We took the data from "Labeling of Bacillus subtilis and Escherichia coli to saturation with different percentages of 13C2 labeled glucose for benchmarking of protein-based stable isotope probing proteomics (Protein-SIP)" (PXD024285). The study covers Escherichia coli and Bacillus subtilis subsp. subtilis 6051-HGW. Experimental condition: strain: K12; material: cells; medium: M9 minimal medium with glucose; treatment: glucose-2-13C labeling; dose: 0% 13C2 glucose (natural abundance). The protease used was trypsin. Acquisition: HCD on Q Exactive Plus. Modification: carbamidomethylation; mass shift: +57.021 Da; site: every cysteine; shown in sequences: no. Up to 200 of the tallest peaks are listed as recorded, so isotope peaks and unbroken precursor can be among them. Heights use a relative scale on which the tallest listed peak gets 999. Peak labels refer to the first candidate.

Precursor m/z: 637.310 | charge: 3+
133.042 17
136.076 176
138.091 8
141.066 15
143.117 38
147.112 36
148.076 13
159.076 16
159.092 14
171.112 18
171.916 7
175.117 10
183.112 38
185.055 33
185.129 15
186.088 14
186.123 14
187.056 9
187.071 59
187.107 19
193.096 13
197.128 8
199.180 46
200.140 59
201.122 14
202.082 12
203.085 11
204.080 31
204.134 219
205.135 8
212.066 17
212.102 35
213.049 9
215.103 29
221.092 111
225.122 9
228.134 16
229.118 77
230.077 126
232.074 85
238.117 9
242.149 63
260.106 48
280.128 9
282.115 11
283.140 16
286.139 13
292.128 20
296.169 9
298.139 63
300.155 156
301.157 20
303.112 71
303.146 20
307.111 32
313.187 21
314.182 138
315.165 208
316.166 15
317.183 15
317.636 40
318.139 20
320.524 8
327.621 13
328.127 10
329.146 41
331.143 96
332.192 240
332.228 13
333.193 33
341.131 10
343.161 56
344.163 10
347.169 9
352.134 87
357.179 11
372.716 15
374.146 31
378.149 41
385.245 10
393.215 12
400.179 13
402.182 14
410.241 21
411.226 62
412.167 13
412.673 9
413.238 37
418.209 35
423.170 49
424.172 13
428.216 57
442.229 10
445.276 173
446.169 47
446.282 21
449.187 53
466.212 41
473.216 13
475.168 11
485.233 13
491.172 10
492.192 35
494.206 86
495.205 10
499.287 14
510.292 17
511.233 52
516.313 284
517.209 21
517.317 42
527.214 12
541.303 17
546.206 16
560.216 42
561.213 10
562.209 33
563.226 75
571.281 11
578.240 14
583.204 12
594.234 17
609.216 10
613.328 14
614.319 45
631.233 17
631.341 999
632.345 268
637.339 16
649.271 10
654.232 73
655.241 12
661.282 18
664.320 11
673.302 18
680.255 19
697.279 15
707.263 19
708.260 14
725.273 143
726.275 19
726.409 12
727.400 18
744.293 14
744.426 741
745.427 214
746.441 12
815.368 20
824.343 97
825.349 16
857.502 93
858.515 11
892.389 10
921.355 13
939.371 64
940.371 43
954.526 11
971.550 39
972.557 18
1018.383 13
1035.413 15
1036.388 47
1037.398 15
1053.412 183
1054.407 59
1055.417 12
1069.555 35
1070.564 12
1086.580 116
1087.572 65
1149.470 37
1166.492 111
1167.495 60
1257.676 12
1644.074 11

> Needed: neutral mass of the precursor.
1908.908 Da, calculated as (m/z − 1.00728) × 3.

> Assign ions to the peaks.
147.112 -> y1; 204.134 -> y2; 332.192 -> y3; 445.276 -> y4; 516.313 -> y5; 631.341 -> y6; 744.426 -> y7; 372.716 -> y7++; 857.502 -> y8; 971.550 -> y9; 1086.580 -> y10; 221.092 -> b2; 352.134 -> b3; 423.170 -> b4; 494.206 -> b5; 654.232 -> b6; 725.273 -> b7; 824.343 -> b8; 939.371 -> b9; 1053.412 -> b10; 1166.492 -> b11; 186.123 -> y2-H2O; 187.107 -> y2-NH3; 314.182 -> y3-H2O; 315.165 -> y3-NH3; 499.287 -> y5-NH3; 613.328 -> y6-H2O; 614.319 -> y6-NH3; 726.409 -> y7-H2O; 727.400 -> y7-NH3; 954.526 -> y9-NH3; 1069.555 -> y10-NH3; 707.263 -> b7-H2O; 921.355 -> b9-H2O; 1035.413 -> b10-H2O; 1036.388 -> b10-NH3; 1149.470 -> b11-NH3; 193.096 -> a2; 466.212 -> a5; 697.279 -> a7; 143.117 -> int AV-CO; 159.076 -> int DA-CO; 171.112 -> int AV; 185.129 -> int AL; 186.088 -> int QG; 187.071 -> int DA; 200.140 -> int NL-CO; 201.122 -> int ID-CO; 202.082 -> int DN-CO; 203.085 -> int MA; 204.080 -> int AC-CO; 215.103 -> int VD; 228.134 -> int NL; 229.118 -> int ID; 230.077 -> int DN; 232.074 -> int AC; 242.149 -> int LQ; 260.106 -> int GMA; 286.139 -> int AVD; 300.155 -> int IDA; 303.112 -> int AAC; 313.187 -> int ALQ; 329.146 -> int VDN; 331.143 -> int CAV; 343.161 -> int DNL; 374.146 -> int AACA; 402.182 -> int ACAV; 413.238 -> int LIDA; 428.216 -> int DALQ; 442.229 -> int VDNL; 446.169 -> int CAVD; 133.042 -> imm. C(cam); 136.076 -> imm. Y; 205.135 -> y2 13C; 301.157 -> int IDA 13C; 316.166 -> y3-NH3 13C; 333.193 -> y3 13C; 344.163 -> int DNL 13C; 424.172 -> b4 13C; 446.282 -> y4 13C; 495.205 -> b5 13C; 517.317 -> y5 13C; 632.345 -> y6 13C; 655.241 -> b6 13C; 708.260 -> b7-H2O 13C; 726.275 -> b7 13C; 745.427 -> y7 13C; 825.349 -> b8 13C; 940.371 -> b9 13C; 972.557 -> y9 13C; 1037.398 -> b10-NH3 13C; 1054.407 -> b10 13C; 1055.417 -> b10 13C2; 1070.564 -> y10-NH3 13C; 1167.495 -> b11 13C

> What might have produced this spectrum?
YGMAACAVDNLIDALQGK
Estimated confidence: almost certain
Alternatives: -